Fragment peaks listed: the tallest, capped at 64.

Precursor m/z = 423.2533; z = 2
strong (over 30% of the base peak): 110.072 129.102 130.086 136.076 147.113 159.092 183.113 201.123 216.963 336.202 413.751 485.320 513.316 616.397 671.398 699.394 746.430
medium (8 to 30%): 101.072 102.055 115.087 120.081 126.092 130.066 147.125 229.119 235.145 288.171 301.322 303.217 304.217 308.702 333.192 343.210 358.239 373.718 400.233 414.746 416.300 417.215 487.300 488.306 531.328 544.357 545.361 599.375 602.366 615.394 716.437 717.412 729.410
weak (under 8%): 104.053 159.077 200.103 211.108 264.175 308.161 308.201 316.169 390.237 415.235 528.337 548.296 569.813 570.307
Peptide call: VSRGLWK 90%
Matched intensity: 44%
Cleavages seen: 5 of 6
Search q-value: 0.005
Taxon: Mus musculus
Observed mass: 844.492 Da
Stretches of unproven order: S2-R3
Interpreted peaks: 129.102: y1-H2O, 130.086: y1-NH3, 147.113: y1, 159.092: W immonium, 316.169: y2-NH3, 333.192: y2, 343.210: b3, 373.718: y6++, 400.233: b4, 414.746: precursor-NH3++, 485.320: a5, 513.316: b5, 671.398: a6, 699.394: b6, 729.410: y6-NH3, 746.430: y6

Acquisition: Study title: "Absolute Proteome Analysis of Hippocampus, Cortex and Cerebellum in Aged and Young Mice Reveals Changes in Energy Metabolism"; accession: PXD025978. The sample is from Mus musculus. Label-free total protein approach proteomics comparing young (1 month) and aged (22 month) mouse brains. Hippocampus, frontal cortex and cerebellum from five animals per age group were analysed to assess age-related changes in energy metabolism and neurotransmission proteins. Conditions of this sample: strain: C57BL/10J; extract: SDS lysate, MED FASP LysC and trypsin digest. Peptides were generated by digestion with trypsin. MS2 spectra: HCD, acquired on Q Exactive HF.